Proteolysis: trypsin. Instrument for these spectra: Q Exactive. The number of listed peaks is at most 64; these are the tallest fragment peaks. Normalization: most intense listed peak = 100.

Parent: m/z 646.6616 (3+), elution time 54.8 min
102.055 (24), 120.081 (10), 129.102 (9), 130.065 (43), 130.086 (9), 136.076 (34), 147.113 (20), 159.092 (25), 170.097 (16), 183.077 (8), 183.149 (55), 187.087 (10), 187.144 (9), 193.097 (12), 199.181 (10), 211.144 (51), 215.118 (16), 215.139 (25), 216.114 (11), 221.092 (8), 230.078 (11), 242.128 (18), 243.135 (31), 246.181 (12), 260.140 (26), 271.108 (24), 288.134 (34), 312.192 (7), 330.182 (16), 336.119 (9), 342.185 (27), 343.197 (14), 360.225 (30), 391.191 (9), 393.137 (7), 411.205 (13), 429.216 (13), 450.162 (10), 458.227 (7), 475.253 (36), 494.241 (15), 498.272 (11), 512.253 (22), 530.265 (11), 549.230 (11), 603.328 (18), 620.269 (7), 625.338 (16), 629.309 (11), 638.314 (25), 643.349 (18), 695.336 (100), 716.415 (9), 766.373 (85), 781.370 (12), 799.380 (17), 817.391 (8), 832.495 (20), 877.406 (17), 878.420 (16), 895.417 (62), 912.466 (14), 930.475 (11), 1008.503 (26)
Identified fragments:
695.336	y_6
766.373	y_7
895.417	y_8
183.149	internal-PI-CO
211.144	internal-PI
475.253	y_4
288.134	b_2
136.076	Y immonium
243.135	internal-LE
360.225	y_3
342.185	internal-PIM
1008.503	y_9
260.140	a_2
638.314	y_5
159.092	W immonium
215.139	internal-TL
102.055	E immonium
147.113	y_1
643.349	internal-PIMSTL
877.406	y_8-H2O
799.380	b_7-H2O
912.466	b_8-H2O
343.197	y_3-NH3
429.216	internal-PIMS
193.097	internal-GY-CO
246.181	y_2
530.265	internal-PIMST
629.309	b_5
498.272	b_4
930.475	b_8
230.078	internal-DN
450.162	internal-GYDN
130.086	y_1-NH3
336.119	internal-GYD
129.102	y_1-H2O
187.144	internal-TL-CO
221.092	internal-GY
817.391	b_7
312.192	internal-TPI
458.227	y_4-NH3
Candidate: WTPIMSTLLEAGYDNVK 99%
Formula: C88H136N20O27S | Monoisotopic mass: 1936.9605 Da | Share of listed intensity explained: 73% | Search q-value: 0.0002 | Precursor neutral mass: 1936.963 Da